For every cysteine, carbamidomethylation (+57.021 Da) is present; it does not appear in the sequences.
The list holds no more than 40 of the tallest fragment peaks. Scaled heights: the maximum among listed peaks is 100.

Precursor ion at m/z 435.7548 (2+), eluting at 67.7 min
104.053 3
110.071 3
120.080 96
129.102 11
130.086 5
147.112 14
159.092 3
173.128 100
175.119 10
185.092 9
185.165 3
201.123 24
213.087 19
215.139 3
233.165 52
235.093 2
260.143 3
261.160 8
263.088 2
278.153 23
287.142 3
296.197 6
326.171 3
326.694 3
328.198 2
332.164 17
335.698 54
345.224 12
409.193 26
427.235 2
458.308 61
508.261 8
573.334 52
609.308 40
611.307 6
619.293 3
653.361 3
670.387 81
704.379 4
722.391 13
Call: SLPDLGLR
Chance of being right: 99%
Close rivals: none in contention
Modified residues: none; Molecular formula: C38H67N11O12; Error: -2.3 ppm; Explained intensity: 55%; Bonds covered: 5 of 7; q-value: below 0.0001; Protein: Pyruvate carboxylase, mitochondrial (PC, P11498); Taxon: Homo sapiens; Measured neutral mass: 869.495 Da
Matched peaks: 173.128 -> a2, 670.387 -> y6, 458.308 -> y4, 335.698 -> y6++, 573.334 -> y5, 201.123 -> b2, 213.087 -> internal PD, 345.224 -> y3, 175.119 -> y1, 185.092 -> internal PD-CO, 326.171 -> internal LPD, 653.361 -> y6-NH3, 326.694 -> y6-H2O++, 328.198 -> y3-NH3

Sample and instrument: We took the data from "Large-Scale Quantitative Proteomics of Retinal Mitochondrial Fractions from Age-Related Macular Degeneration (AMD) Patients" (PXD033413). Sample species: Homo sapiens. Conditions of this sample: material: retinal pigment epithelium, organelle-enriched fraction; clinical group: early AMD (Minnesota Grading System stage 2). Protease used: trypsin. Measurements were performed with Orbitrap Fusion Lumos as the instrument.